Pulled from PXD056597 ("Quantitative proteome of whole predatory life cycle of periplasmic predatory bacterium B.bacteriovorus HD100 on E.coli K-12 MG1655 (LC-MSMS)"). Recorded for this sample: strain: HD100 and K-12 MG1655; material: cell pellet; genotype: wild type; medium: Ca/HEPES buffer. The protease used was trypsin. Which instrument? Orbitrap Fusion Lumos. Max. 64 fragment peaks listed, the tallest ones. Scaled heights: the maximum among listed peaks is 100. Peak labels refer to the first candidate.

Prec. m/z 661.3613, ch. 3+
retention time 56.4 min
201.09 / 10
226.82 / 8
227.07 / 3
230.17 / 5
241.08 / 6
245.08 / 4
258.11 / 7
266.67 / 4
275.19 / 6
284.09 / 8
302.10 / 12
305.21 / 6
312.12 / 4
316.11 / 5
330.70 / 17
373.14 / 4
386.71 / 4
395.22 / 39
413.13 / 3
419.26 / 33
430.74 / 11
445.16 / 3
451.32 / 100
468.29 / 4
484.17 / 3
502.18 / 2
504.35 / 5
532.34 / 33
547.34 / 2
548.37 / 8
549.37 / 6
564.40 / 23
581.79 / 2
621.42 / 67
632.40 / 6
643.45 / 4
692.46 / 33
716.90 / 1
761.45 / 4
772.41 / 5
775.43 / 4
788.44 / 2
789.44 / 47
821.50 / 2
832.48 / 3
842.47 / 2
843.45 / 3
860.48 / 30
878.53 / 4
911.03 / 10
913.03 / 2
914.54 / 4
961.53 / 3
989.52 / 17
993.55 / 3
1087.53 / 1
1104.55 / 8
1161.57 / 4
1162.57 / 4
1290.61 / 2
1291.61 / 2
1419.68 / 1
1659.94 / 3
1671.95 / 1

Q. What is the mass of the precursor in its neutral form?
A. It is 1981.062 Da, since (m/z − 1.00728) × 3 gives that value.

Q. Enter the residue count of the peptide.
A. Peptide length = 13 residues.

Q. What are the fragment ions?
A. 451.32 -> y1 +K(+304.21); 564.40 -> y2 +L; 621.42 -> y3 +G; 692.46 -> y4 +A; 821.50 -> y5 +E; 878.53 -> y6 +G; 993.55 -> y7 +D; 419.26 -> b1 +(+304.21)-N; 532.34 -> b2 +L; 789.44 -> b4 +QE; 860.48 -> b5 +A; 989.52 -> b6 +E; 1104.55 -> b7 +D; 1161.57 -> b8 +G; 1290.61 -> b9 +E; 772.41 -> b4-NH3; 842.47 -> b5-H2O; 843.45 -> b5-NH3; 504.35 -> a2; 632.40 -> a3; 761.45 -> a4; 832.48 -> a5; 961.53 -> a6; 201.09 -> int. EA; 227.07 -> int. ED-H2O; 245.08 -> int. ED; 258.11 -> int. QE; 284.09 -> int. EDG-H2O; 302.10 -> int. EDG; 316.11 -> int. AED; 373.14 -> int. AEDG; 445.16 -> int. EAED; 305.21 -> intact tag; 1162.57 -> b8+i; 1291.61 -> b9+i

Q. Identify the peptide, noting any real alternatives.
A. (+304.21)-NLQEAEDGEAGLK(+304.21) - 0.99